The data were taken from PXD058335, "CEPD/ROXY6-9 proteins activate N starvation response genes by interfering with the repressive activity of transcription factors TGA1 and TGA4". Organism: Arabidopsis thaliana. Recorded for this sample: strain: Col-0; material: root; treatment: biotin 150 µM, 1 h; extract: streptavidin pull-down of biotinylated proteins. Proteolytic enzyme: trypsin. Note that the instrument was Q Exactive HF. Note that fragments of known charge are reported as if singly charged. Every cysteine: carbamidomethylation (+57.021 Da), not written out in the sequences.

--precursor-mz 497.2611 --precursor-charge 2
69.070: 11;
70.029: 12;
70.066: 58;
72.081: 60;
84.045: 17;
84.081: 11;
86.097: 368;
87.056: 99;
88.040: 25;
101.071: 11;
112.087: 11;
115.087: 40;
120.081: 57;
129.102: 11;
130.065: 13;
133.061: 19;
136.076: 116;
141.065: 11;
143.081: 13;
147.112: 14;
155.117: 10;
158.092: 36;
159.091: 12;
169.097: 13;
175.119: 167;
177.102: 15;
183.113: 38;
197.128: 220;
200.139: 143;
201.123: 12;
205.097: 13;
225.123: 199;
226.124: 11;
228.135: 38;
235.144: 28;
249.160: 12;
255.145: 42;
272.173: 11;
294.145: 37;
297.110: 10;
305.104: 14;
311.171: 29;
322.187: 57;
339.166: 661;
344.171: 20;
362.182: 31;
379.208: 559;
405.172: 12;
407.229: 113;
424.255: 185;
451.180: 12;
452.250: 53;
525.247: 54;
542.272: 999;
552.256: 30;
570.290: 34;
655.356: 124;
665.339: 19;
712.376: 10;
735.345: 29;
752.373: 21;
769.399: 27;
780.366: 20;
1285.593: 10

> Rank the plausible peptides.
(-17.03)-QLNIYGFR
Assignment confidence: 0.99

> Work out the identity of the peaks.
175.119: y1, 322.187: y2, 379.208: y3, 542.272: y4, 655.356: y5, 769.399: y6, 225.123: b2, 339.166: b3, 452.250: b4, 158.092: y1-NH3, 362.182: y3-NH3, 525.247: y4-NH3, 752.373: y6-NH3, 84.045: a1, 197.128: a2, 311.171: a3, 424.255: a4, 177.102: int. GF-CO, 200.139: int. LN-CO, 205.097: int. GF, 228.135: int. LN, 86.097: Imm-L/I, 87.056: Imm-N, 101.071: Imm-Q, 112.087: Imm-R-NH3, 120.081: Imm-F, 136.076: Imm-Y